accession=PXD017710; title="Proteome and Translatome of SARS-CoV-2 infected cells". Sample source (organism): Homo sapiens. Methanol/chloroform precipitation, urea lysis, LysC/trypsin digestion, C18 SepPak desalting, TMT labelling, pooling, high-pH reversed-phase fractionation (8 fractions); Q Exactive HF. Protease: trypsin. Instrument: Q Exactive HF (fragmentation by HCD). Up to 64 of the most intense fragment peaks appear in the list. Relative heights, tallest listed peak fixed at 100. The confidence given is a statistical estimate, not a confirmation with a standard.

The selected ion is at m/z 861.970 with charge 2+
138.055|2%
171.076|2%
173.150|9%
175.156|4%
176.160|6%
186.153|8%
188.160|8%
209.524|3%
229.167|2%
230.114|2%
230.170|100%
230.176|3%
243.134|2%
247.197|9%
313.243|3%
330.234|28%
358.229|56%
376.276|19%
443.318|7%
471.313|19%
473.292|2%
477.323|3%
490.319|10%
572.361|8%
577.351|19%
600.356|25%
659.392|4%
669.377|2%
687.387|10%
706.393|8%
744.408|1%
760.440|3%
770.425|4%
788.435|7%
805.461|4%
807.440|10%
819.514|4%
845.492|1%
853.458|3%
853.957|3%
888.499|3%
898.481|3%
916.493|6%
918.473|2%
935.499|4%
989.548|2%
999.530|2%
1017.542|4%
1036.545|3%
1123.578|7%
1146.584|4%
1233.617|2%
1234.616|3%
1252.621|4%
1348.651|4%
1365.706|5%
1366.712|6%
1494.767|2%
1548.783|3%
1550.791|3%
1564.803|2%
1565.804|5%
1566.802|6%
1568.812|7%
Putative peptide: (+229.16)-QLESTQTESNK(+229.16)
Certainty: 99%
Explained intensity: 80%
Taxon: Homo sapiens
Measured neutral mass: 1721.925 Da
Order not shown by the fragments: none
Fragment annotation: int(TQ) (230.11); whole tag (230.17); int(LE) (243.13); a1 (330.23); b1 (358.23); y1 (376.28); a2 (443.32); b2 (471.31); y2-NH3 (473.29); y2 (490.32); a3 (572.36); y3 (577.35); b3 (600.36); a4 (659.39); b4-H2O (669.38); b4 (687.39); y4 (706.39); a5 (760.44); b5-H2O (770.43); b5 (788.44); y5 (807.44); precursor-NH3++ (853.46); precursor-NH3++ iso1 (853.96); a6 (888.50); b6-H2O (898.48); b6 (916.49); y6-NH3 (918.47); y6 (935.50); a7 (989.55); b7-H2O (999.53); b7 (1017.54); y7 (1036.55); y8 (1123.58); b8 (1146.58); b9 (1233.62); y9-H2O (1234.62); y9 (1252.62); y10 (1365.71); y10 iso1 (1366.71)